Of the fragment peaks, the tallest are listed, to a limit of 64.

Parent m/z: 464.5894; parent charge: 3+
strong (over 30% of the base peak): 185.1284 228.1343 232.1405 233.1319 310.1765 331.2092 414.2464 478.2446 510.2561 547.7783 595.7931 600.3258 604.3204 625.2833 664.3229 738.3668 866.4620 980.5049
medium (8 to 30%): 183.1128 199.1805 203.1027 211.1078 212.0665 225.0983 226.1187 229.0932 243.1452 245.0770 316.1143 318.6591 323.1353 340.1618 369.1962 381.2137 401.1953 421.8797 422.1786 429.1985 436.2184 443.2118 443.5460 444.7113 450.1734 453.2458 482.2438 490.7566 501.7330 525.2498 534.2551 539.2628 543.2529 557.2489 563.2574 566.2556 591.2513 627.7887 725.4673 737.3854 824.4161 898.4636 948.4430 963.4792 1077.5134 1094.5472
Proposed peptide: AILNNKIDEAYK (confidence 99%)
Formula: C62H102N16O20
Monoisotopic mass: 1390.7456 Da
Precursor error: +0.5 ppm
Matched intensity: 37%
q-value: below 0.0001
Order taken from the database: A1-I2, Y11-K12
Matched peaks:
310.1765: y(2)
381.2137: y(3)
510.2561: y(4)
625.2833: y(5)
738.3668: y(6)
866.4620: y(7)
980.5049: y(8)
490.7566: y(8) 2+
1094.5472: y(9)
547.7783: y(9) 2+
604.3204: y(10) 2+
185.1284: b(2)
963.4792: y(8)-NH3
482.2438: y(8)-NH3 2+
1077.5134: y(9)-NH3
539.2628: y(9)-NH3 2+
316.1143: int(DEA)
429.1985: int(IDEA)

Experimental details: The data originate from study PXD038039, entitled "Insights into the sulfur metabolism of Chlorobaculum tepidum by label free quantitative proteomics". The sample under study is from Chlorobaculum tepidum TLS. Conditions of this sample: material: whole cell lysate; time: 40 hours post incubation. The proteins were cleaved with trypsin. Fragmentation method: HCD.